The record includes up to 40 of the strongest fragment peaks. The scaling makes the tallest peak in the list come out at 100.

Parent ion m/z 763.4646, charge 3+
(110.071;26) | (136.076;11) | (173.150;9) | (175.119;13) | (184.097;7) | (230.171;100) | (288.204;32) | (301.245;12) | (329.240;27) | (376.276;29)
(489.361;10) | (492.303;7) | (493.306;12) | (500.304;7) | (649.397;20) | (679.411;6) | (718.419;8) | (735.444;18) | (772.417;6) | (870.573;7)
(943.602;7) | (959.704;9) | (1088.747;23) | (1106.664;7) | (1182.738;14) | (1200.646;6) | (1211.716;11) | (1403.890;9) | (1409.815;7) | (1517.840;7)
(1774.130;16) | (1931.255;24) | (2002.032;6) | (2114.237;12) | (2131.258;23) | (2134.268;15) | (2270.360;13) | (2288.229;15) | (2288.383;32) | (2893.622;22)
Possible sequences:
#1 NQDGK[TMT6plex]ITVDELK[TMT6plex]LK[TMT6plex], 99%
PTMs: a TMT 6/10/11-plex tag on K5, a TMT 6/10/11-plex tag on K12 and a TMT 6/10/11-plex tag on K14; Chemical formula: C93[13C]12H181N22[15N]3O30; Calculated monoisotopic mass: 2287.3720 Da; Share of listed intensity explained: 39%; Organism: Homo sapiens; Precursor neutral mass: 2287.372 Da
Labelled peaks:
230.171  cleaved tag
376.276  y1
489.361  y2
772.417  b5
959.704  y4
1088.747  y5
1200.646  b9
1403.890  y8
1931.255  y11
2288.383  precursor

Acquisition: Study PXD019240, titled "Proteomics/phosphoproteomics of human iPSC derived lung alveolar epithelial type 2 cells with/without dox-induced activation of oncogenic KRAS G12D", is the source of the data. Species: Homo sapiens. Sample details: strain: iPSC line with NKX2-1 GFP and SFTPC tdTomato reporters; material: iPSC-derived alveolar epithelial type 2 cells; genotype: doxycycline-inducible KRAS G12D in AAVS1; extract: whole proteome; tmt mix: doxycycline vs vehicle. Proteins were proteolysed with trypsin. Acquisition instrument: Q Exactive HF-X. Where isotope peaks gave a fragment's charge, it was converted to its singly charged m/z.